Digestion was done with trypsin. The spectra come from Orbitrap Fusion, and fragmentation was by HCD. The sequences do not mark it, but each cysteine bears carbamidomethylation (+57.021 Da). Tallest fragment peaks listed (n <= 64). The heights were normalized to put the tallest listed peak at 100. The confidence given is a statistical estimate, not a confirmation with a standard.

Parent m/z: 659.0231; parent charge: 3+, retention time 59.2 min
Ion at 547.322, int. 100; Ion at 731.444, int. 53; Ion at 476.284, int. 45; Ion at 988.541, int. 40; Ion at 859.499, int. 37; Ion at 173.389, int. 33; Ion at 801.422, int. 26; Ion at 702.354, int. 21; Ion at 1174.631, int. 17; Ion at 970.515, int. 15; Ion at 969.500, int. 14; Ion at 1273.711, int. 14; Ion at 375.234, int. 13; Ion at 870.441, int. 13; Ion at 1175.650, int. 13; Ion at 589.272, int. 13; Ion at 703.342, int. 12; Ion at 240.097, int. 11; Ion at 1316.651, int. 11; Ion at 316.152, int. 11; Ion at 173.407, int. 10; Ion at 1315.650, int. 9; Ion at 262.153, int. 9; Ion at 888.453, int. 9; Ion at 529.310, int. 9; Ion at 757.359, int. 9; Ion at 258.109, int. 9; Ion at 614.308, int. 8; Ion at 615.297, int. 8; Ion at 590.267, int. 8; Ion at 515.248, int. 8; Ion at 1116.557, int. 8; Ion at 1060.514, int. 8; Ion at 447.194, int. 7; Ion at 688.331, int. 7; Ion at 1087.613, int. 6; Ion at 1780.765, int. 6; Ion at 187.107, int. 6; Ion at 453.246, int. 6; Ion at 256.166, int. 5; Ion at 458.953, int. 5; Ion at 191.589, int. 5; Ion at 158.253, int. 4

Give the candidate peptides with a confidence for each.
AALSDMIVSVEQAIATISR (prob. 0.99)

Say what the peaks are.
187.107 internal VS, 240.097 internal EQ-18, 256.166 b3, 258.109 internal EQ, 262.153 y2, 316.152 internal LSD, 375.234 y3, 447.194 internal LSDM, 476.284 y4, 529.310 y5-18, 547.322 y5, 589.272 b6, 702.354 b7, 731.444 y7, 801.422 b8, 859.499 y8, 870.441 b9-18, 888.453 b9, 969.500 b10-18, 970.515 y9-18, 988.541 y9, 1087.613 y10, 1116.557 b11, 1174.631 y11, 1273.711 y12, 1315.650 b13, 1316.651 b13+i

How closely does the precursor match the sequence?
Theory gives m/z 659.0225; the error is then +1.0 ppm.

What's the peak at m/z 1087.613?
Ion: y10. m/z: 1087.613. Corresponds to the last 10 residues (VEQAIATISR), charge 1+.